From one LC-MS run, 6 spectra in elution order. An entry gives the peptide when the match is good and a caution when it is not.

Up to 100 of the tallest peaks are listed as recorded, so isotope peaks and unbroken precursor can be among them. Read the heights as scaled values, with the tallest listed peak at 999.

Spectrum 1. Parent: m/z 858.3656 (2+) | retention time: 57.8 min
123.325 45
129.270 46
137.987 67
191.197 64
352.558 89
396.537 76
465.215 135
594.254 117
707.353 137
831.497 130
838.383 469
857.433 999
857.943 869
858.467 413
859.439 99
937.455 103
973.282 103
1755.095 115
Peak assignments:
465.215  y4
594.254  y5 +E
838.383  y7 +MI
937.455  y8 +V
Putative IDs: {"ESTSGDDSVMIEC(cam)SAK": 0.90}
Modified residues: carbamidomethylation on C13 | Precursor error: +8.2 ppm | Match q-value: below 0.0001 | Source protein: Heat shock 70 kDa protein 14 (Hspa14, Q99M31) | Stretches of unproven order: E1-S8, M10-I11, C13-K16

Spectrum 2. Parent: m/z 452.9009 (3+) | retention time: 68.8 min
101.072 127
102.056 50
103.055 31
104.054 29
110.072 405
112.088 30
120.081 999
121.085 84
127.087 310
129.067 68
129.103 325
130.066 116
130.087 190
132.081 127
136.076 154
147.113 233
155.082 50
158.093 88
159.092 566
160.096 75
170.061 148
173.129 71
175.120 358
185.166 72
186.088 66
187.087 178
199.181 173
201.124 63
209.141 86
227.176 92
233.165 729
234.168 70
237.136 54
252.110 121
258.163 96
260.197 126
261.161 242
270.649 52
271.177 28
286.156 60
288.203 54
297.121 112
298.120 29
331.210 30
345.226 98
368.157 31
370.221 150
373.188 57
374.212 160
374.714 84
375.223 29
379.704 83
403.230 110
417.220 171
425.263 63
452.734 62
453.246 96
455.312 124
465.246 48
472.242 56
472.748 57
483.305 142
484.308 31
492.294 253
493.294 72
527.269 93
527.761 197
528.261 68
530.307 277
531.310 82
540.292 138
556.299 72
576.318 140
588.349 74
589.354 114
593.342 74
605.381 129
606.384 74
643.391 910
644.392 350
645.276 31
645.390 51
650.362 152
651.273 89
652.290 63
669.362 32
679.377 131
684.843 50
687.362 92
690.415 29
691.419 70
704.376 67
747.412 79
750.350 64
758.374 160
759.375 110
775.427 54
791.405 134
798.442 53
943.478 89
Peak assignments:
175.120  y1 +R
403.230  y3 +LD
540.292  y4 +H
270.649  y4^2+
687.362  y5 +F
379.704  y6^2+ +A
943.478  y8 +GQ
472.242  y8^2+
286.156  b2 +VW
158.093  y1-NH3
527.269  y9-H2O^2+
527.761  y9-NH3^2+
258.163  a2
101.072  imm Q
110.072  imm H
112.088  imm R-NH3
120.081  imm F
159.092  imm W
121.085  imm F 13C
160.096  imm W 13C
472.748  y8^2+ 13C
528.261  y9-NH3^2+ 13C
Putative IDs: {"VWQGQAFHLDR": 0.98}
Modified residues: none | Precursor error: +5.4 ppm | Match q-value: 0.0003 | Source protein: Inner nuclear membrane protein Man1 (Lemd3, Q9WU40) | Stretches of unproven order: V1-W2, G4-Q5, L9-D10

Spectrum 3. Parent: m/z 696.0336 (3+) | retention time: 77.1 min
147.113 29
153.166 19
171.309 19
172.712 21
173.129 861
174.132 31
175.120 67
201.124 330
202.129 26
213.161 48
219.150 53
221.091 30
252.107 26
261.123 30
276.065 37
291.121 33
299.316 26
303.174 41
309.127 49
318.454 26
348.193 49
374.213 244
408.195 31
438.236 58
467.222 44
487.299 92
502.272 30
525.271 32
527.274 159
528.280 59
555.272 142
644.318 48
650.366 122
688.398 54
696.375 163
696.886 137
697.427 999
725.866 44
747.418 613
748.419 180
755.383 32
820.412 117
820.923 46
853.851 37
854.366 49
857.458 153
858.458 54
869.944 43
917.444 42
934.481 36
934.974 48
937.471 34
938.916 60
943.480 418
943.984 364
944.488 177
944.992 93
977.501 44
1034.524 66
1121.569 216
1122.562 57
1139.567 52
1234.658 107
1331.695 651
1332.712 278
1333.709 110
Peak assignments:
175.120  y1 +R
303.174  y2 +Q
374.213  y3 +A
487.299  y4 +I
650.366  y5 +Y
747.418  y6 +P
977.501  y8 +TE
1034.524  y9 +G
1121.569  y10 +S
1234.658  y11 +I
1331.695  y12 +P
820.412  y15^2+ +GNH
869.944  y16^2+ +V
943.480  y17^2+ +F
201.124  b2 +TV
348.193  b3 +F
755.383  b7
725.866  y13-H2O^2+
934.481  y17-H2O^2+
934.974  y17-NH3^2+
173.129  a2
252.107  internal NH
261.123  internal PY
174.132  a2 13C
202.129  b2 13C
748.419  y6 13C
943.984  y17^2+ 13C
944.488  y17^2+ 13C2
944.992  y17^2+ 13C3
Putative IDs: {"TVFVGNHPISGTEPYIAQR": 0.99}
Modified residues: none | Precursor error: +7.0 ppm | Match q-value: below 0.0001 | Source protein: Phospholipid-transporting ATPase 11C (Atp11c, Q9QZW0) | Stretches of unproven order: T1-V2, G5-H7, T12-E13

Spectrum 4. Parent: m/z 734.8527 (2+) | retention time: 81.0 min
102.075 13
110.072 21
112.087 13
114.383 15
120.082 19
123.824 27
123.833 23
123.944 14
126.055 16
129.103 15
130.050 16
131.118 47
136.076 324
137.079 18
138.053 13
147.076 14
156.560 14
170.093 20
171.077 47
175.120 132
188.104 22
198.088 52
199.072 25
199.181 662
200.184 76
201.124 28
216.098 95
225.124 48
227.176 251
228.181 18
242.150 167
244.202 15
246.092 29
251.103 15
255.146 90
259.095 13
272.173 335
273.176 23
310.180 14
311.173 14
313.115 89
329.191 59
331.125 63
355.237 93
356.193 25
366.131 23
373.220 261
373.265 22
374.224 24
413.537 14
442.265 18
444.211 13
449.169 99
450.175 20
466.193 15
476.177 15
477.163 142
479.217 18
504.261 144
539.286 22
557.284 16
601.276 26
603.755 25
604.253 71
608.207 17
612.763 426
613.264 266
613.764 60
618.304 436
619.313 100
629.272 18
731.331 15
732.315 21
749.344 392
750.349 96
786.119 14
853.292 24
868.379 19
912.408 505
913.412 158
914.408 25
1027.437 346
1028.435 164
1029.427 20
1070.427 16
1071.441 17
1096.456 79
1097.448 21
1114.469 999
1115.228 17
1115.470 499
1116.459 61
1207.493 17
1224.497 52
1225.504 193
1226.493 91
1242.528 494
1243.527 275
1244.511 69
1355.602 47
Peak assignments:
175.120  y1 +R
272.173  y2 +P
373.220  y3 +T
504.261  y4 +M
618.304  y5 +N
749.344  y6 +M
912.408  y7 +Y
1027.437  y8 +D
1114.469  y9 +S
1242.528  y10 +Q
1355.602  y11 +L
227.176  b2 +LL
355.237  b3 +Q
442.265  b4 +S
255.146  y2-NH3
356.193  y3-NH3
601.276  y5-NH3
731.331  y6-H2O
732.315  y6-NH3
1096.456  y9-H2O
1225.504  y10-NH3
612.763  y10-H2O^2+
539.286  b5-H2O
199.181  a2
188.104  internal QS-CO
198.088  internal QS-H2O
216.098  internal QS
242.150  internal LQ
246.092  internal MN
313.115  internal QSD-H2O
331.125  internal QSD
366.131  internal SDY
444.211  internal LQSD
112.087  imm R-NH3
136.076  imm Y
137.079  imm Y 13C
200.184  a2 13C
228.181  b2 13C
273.176  y2 13C
374.224  y3 13C
613.264  y10-H2O^2+ 13C
613.764  y10-H2O^2+ 13C2
619.313  y5 13C
750.349  y6 13C
913.412  y7 13C
914.408  y7 13C2
1028.435  y8 13C
1115.470  y9 13C
1243.527  y10 13C
Putative IDs: {"LLQSDYMNMTPR": 0.99}
Modified residues: none | Precursor error: +4.0 ppm | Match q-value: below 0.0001 | Source protein: T-cell-specific surface glycoprotein CD28 (Cd28, P31041) | Stretches of unproven order: none

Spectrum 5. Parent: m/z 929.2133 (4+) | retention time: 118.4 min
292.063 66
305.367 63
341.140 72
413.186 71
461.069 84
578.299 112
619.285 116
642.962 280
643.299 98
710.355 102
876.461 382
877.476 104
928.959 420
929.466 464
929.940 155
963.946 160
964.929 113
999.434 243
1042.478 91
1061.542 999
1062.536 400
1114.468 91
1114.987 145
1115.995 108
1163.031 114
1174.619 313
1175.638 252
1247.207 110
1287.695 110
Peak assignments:
578.299  y5
876.461  y8 +GQL
1061.542  y10 +GQ
1174.619  y11 +I
1287.695  y12 +L
Putative IDs: {"VVPENLGLQEGTHELC(cam)YNAAC(cam)ALIGQGQLTQAMK": 0.60}

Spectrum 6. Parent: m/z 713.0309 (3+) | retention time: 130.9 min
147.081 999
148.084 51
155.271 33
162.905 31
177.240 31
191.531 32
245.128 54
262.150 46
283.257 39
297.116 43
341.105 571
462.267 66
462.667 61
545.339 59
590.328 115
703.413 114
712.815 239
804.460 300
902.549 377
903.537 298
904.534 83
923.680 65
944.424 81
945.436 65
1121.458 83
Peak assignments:
262.150  y2 +SR
462.267  y4 +SL
590.328  y5 +Q
703.413  y6 +L
804.460  y7 +T
903.537  y8 +V
1121.458  b10
245.128  y2-NH3
904.534  y8 13C
Putative IDs: {"VSC(cam)LDTC(cam)GDLLVTLQSLSR": 0.90}
Modified residues: carbamidomethylation on C3 and carbamidomethylation on C7 | Precursor error: +7.2 ppm | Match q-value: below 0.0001 | Source protein: BOS complex subunit NOMO1 (Nomo1, Q6GQT9) | Stretches of unproven order: V1-L10, S16-L17, S18-R19

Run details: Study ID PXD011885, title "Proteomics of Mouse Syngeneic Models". The sample was taken from Mus musculus. Experimental condition: strain: EL4; tumor type: T cell lymphoma; extract: membrane-enriched fraction. Proteins were subjected to digestion with trypsin. These are HCD spectra acquired on Q Exactive.